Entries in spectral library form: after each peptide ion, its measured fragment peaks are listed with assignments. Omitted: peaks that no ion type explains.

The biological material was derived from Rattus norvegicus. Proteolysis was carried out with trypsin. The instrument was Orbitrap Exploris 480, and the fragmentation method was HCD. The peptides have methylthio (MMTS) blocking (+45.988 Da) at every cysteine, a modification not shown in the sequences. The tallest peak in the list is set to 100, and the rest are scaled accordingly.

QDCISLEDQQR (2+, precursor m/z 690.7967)
1. 173.129  3.7 int(IS-28)
2. 175.119  8.2 y(1)
3. 183.112  3.9 int(IS-18)
4. 201.123  10.1 int(IS)
5. 216.098  5.7 a(2)
6. 226.082  9.6 b(2)-18
7. 227.065  6.3 b(2)-17
8. 244.093  22.7 b(2)
9. 303.178  3.1 y(2)
10. 350.122  2.5 int(CIS)
11. 375.078  7.5 b(3)-18
12. 376.064  5.5 b(3)-17
13. 393.090  20.4 b(3)
14. 414.210  2.2 y(3)-17
15. 478.183  2.6 a(4)
16. 488.162  3.5 b(4)-18
17. 489.146  4.0 b(4)-17
18. 506.177  2.3 b(4)
19. 546.263  16.1 y(4)
20. 575.198  2.2 b(5)-18
21. 576.178  5.8 b(5)-17
22. 657.297  2.4 y(5)-18
23. 675.305  31.7 y(5)
24. 681.791  39.0 prec-18^2
25. 788.389  26.5 y(6)
26. 857.409  5.6 y(7)-18
27. 858.396  4.5 y(7)-17
28. 875.421  100.0 y(7)
29. 988.506  15.6 y(8)
30. 1137.503  25.0 y(9)
31. 1252.530  8.8 y(10)
Estimated probability: 99%